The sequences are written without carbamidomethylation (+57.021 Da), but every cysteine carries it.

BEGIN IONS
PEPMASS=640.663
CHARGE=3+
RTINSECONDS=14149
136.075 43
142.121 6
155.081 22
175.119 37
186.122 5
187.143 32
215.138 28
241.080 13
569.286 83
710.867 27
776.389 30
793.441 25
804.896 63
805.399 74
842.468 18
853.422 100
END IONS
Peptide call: LTPGMTVEQLFDAWRR, 0.90
Mods: none
Calculated mass: 1918.9724 Da
Intensity explained: 82%
Cleavages seen: 5 of 15
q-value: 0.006
From protein: Endolytic murein transglycosylase (yceG, Q88LL2)
Organism: Pseudomonas putida
Measured neutral mass: 1918.967 Da
Fragment annotation: y1 at 175.119, y11²⁺ at 710.867, y12²⁺ at 776.389, y13²⁺ at 804.896, y14²⁺ at 853.422, y14³⁺ at 569.286, b2 at 215.138, a2 at 187.143, int(PG) at 155.081, y13²⁺ isotope at 805.399

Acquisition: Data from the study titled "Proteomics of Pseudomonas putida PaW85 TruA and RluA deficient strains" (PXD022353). Biological source: Pseudomonas putida KT2440. Conditions of this sample: strain: PaW85 (KT2440 isogenic); material: whole cells; genotype: wild type; medium: M9 glucose + casamino acids; time: mid-log phase. The proteins had been digested by trypsin. Instrument used: LTQ Orbitrap XL.